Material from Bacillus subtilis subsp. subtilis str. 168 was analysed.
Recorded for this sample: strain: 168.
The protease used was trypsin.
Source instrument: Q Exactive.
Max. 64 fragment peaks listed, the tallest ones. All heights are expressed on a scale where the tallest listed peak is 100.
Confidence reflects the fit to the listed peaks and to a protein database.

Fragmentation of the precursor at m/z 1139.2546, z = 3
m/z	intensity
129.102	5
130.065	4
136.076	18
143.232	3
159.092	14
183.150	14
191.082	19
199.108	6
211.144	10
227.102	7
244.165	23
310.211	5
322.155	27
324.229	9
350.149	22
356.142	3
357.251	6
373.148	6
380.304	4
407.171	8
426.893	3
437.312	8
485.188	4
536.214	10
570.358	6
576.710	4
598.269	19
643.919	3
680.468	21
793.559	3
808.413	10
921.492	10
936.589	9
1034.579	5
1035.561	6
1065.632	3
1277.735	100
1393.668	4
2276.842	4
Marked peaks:
m/z 244.165: y(2)+
m/z 357.251: y(3)+
m/z 680.468: y(6)+
m/z 793.559: y(7)+
m/z 1277.735: y(11)+
m/z 350.149: b(2)+
m/z 407.171: b(3)+
m/z 536.214: b(4)+
m/z 129.102: y(1)-H2O+
m/z 322.155: a(2)+
m/z 183.150: internal PI-CO
m/z 199.108: internal EP-CO
m/z 211.144: internal PI
m/z 227.102: internal EP
m/z 310.211: internal IPV
m/z 324.229: internal LPL
m/z 356.142: internal PEE
m/z 373.148: internal WGE
m/z 437.312: internal LPLI
m/z 485.188: internal PEEE
m/z 598.269: internal PEEEL
m/z 136.076: Y immonium
m/z 159.092: W immonium
First choice: YWGEPIPVIHWEDGTSTAVPEEELPLILPK (strong)
Modified residues: none; Formula: C161H239N35O47; Precursor error: +0.9 ppm; Cleavages seen: 8 of 29; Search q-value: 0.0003; Protein: Leucine--tRNA ligase (leuS, P36430); Taxon: Bacillus subtilis; Measured neutral mass: 3414.742 Da; Order taken from the database: Y1-W2, P5-V19, P20-E23, P25-I27, P29-K30